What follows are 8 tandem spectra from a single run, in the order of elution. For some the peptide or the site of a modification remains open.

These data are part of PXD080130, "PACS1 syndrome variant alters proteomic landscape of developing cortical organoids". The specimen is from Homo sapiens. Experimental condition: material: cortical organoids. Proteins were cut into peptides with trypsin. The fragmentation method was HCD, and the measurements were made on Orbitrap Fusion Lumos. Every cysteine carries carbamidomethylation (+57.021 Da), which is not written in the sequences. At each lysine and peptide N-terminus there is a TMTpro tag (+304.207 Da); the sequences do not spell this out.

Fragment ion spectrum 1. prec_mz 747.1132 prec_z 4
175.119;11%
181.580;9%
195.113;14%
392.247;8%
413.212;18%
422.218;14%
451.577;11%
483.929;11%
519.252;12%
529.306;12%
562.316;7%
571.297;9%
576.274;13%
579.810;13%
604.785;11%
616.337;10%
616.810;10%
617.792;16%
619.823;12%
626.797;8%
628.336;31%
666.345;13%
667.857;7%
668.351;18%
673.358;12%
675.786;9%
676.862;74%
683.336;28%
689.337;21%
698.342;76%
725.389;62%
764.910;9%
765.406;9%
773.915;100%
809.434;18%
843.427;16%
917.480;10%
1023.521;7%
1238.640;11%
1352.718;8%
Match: SHSGTS(+79.97)PDNTAPPPPPPRPQPSHSR
Conf.: 0.85
Close rivals: SHSGT(+79.97)SPDNTAPPPPPPRPQPSHSR - 0.15
Localization is not certain.
Share of listed intensity explained: 66%
Peak labels, assuming the first: 175.119 (y1); 579.810 (y10++); 628.336 (y11++); 1352.718 (y12); 676.862 (y12++); 451.577 (y12+++); 725.389 (y13++); 483.929 (y13+++); 773.915 (y14++); 809.434 (y15++); 392.247 (b1); 529.306 (b2); 616.337 (b3); 673.358 (b4); 571.297 (y10-NH3++); 1238.640 (y11-NH3); 619.823 (y11-NH3++); 667.857 (y12-H2O++); 668.351 (y12-NH3++); 764.910 (y14-H2O++); 765.406 (y14-NH3++); 843.427 (b6-H3PO4); 422.218 (b6-H3PO4++); 675.786 (b10-H2O++); 195.113 (int. PP)

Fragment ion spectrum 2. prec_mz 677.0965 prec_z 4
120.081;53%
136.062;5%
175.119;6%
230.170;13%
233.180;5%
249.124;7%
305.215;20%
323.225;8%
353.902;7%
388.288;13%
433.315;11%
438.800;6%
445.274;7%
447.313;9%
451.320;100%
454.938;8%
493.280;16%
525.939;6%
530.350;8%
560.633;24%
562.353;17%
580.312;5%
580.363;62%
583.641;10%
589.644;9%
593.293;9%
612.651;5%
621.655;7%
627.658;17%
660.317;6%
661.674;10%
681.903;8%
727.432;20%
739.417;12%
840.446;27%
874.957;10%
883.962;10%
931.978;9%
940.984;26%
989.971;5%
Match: RKPS(+79.97)TSDDSDSNFEK
Conf.: 0.85
Close rivals: RKPSTS(+79.97)DDSDSNFEK - 0.05
Localization is not certain.
Share of listed intensity explained: 66%
Peak labels, assuming the first: 451.320 (y1); 580.363 (y2); 727.432 (y3); 447.313 (b2++); 525.939 (b8+++); 593.293 (b10+++); 989.971 (b12++); 660.317 (b12+++); 562.353 (y2-H2O); 438.800 (b2-NH3++); 530.350 (b4-H3PO4++); 681.903 (b7-H3PO4++); 739.417 (b8-H3PO4++); 840.446 (b10-H3PO4++); 883.962 (b11-H3PO4++); 940.984 (b12-H3PO4++); 120.081 (immonium F); 305.215 (tag ion)

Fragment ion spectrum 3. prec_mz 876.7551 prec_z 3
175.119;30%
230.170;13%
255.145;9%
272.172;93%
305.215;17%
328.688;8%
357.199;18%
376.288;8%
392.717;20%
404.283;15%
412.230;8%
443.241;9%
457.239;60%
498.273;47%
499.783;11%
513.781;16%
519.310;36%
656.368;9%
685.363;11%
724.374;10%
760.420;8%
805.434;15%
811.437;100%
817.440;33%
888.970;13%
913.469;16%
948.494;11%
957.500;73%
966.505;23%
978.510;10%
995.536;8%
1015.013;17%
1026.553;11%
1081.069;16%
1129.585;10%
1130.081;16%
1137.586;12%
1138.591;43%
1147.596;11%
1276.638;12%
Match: VDHGAEIITQS(+79.97)PGRSSVAS(+79.97)PR
Conf.: 0.85
Close rivals: VDHGAEIIT(+79.97)QSPGRSSVAS(+79.97)PR - 0.05
Localization is not certain.
Share of listed intensity explained: 48%
Peak labels, assuming the first: 175.119 (y1); 272.172 (y2); 404.283 (b1); 519.310 (b2); 656.368 (b3); 328.688 (b3++); 357.199 (b4++); 392.717 (b5++); 913.469 (b6); 457.239 (b6++); 1026.553 (b7); 513.781 (b7++); 255.145 (y2-NH3); 412.230 (y4-H3PO4); 685.363 (y7-H3PO4); 995.536 (y10-H3PO4); 498.273 (y10-H3PO4++); 376.288 (a1); 305.215 (tag ion)

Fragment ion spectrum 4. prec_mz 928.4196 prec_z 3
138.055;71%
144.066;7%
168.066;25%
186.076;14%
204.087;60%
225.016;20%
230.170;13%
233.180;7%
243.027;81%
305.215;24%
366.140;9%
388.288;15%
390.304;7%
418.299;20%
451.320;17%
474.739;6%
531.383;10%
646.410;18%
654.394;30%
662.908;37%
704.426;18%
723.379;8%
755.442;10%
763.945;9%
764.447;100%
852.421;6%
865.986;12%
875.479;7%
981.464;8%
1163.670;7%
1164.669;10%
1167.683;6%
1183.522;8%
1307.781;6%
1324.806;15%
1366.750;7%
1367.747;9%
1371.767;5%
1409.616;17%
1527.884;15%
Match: SRSES(+79.97)DLSQPESDEEGYALSGR
Conf.: 0.45
Close rivals: SRS(+79.97)ESDLSQPESDEEGYALSGR - 0.20; S(+79.97)RSESDLSQPESDEEGYALSGR - 0.20
Localization is not certain.
Peak labels, assuming the first: 723.379 (y7); 852.421 (y8); 981.464 (y9); 1183.522 (y11); 1409.616 (y13); 474.739 (b6-H3PO4++); 305.215 (tag ion)

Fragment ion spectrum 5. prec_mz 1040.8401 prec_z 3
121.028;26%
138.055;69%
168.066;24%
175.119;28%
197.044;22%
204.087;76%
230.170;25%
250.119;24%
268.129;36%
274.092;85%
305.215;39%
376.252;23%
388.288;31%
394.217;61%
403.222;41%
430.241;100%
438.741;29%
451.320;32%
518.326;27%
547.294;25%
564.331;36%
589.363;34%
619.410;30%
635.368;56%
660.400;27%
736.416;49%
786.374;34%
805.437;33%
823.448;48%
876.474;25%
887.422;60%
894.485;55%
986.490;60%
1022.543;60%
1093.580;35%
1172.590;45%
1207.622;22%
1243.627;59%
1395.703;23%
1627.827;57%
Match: GTTATSAQANSTPTSVASVVTSAES(+79.97)PASR
Conf.: 0.90
Close rivals: GTTATSAQANSTPTSVASVVTS(+79.97)AESPASR - 0.05
Localization is not certain.
Share of listed intensity explained: 55%
Peak labels, assuming the first: 175.119 (y1); 430.241 (y4); 564.331 (b3); 635.368 (b4); 736.416 (b5); 823.448 (b6); 894.485 (b7); 1022.543 (b8); 1093.580 (b9); 1207.622 (b10); 1395.703 (b12); 786.374 (y8-H3PO4); 887.422 (y9-H3PO4); 986.490 (y10-H3PO4); 1172.590 (y12-H3PO4); 1243.627 (y13-H3PO4); 1627.827 (y17-H3PO4); 805.437 (b6-H2O); 876.474 (b7-H2O); 305.215 (tag ion)

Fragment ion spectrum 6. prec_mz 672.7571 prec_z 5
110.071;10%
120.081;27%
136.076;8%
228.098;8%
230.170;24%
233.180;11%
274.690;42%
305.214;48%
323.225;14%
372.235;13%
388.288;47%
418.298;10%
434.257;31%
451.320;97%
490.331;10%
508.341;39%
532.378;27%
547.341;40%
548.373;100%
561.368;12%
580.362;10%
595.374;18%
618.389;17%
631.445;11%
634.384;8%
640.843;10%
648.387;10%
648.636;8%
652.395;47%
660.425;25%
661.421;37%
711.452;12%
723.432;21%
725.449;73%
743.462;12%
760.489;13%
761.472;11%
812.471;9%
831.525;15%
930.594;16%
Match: EILTAGKQPSSDSEFSAS(+79.97)LAGSGK
Conf.: 0.20
Close rivals: EILTAGKQPSSDSEFS(+79.97)ASLAGSGK - 0.20; EILTAGKQPSSDS(+79.97)EFSASLAGSGK - 0.20; EILTAGKQPSS(+79.97)DSEFSASLAGSGK - 0.15; another sequence or form - 0.25
Localization is not certain.
Peak labels, assuming the first: 451.320 (y1); 508.341 (y2); 595.374 (y3); 652.395 (y4); 723.432 (y5); 434.257 (b1); 547.341 (b2); 660.425 (b3); 761.472 (b4); 661.421 (b7++); 725.449 (b8++); 490.331 (y2-H2O); 634.384 (y4-H2O); 743.462 (b4-H2O); 561.368 (int. KQ); 618.389 (int. GKQ); 120.081 (immonium F); 305.214 (tag ion)

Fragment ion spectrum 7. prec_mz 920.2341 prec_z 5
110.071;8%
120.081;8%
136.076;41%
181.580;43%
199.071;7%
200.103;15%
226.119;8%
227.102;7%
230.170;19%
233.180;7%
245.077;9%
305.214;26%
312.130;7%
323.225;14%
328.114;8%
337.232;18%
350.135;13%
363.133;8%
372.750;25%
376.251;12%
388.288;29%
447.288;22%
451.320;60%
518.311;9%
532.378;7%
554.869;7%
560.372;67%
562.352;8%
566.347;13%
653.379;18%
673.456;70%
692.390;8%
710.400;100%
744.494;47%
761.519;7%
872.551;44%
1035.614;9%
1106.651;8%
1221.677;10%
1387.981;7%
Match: AALLAQYADVTDEEDEADEKDDS(+79.97)GATTM(+15.99)NIGSDK
Conf.: 0.25
Close rivals: AALLAQYADVT(+79.97)DEEDEADEKDDSGATTM(+15.99)NIGSDK - 0.25; AALLAQYADVTDEEDEADEKDDSGAT(+79.97)TM(+15.99)NIGSDK - 0.20; AALLAQYADVTDEEDEADEKDDSGATT(+79.97)M(+15.99)NIGSDK - 0.20
Localization is not certain.
Peak labels, assuming the first: 451.320 (y1); 566.347 (y2); 653.379 (y3); 710.400 (y4); 376.251 (b1); 447.288 (b2); 560.372 (b3); 673.456 (b4); 744.494 (b5); 872.551 (b6); 1035.614 (b7); 1106.651 (b8); 1221.677 (b9); 692.390 (y4-H2O); 532.378 (a3); 200.103 (int. AQ); 245.077 (int. DE); 350.135 (int. YAD); 363.133 (int. TM(+15.99)N); 562.352 (int. EK); 136.076 (immonium Y); 305.214 (tag ion)

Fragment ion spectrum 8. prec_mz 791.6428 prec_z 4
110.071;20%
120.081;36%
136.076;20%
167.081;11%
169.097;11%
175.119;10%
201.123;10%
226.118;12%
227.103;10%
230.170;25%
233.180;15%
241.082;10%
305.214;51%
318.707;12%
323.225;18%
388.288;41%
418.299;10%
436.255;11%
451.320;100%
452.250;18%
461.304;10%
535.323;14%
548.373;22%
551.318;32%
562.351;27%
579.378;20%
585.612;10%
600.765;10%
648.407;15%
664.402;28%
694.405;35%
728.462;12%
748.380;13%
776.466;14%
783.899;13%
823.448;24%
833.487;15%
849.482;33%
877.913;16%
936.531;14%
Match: MVIQGPS(+79.97)SPQGEAM(+15.99)VTDVLEDQK
Conf.: 0.75
Close rivals: M(+15.99)VIQGPSS(+79.97)PQGEAMVTDVLEDQK - 0.10; another sequence or form - 0.15
Localization is not certain.
Peak labels, assuming the first: 451.320 (y1); 579.378 (y2); 694.405 (y3); 823.448 (y4); 936.531 (y5); 436.255 (b1); 535.323 (b2); 648.407 (b3); 776.466 (b4); 833.487 (b5); 562.351 (y2-NH3); 305.214 (tag ion)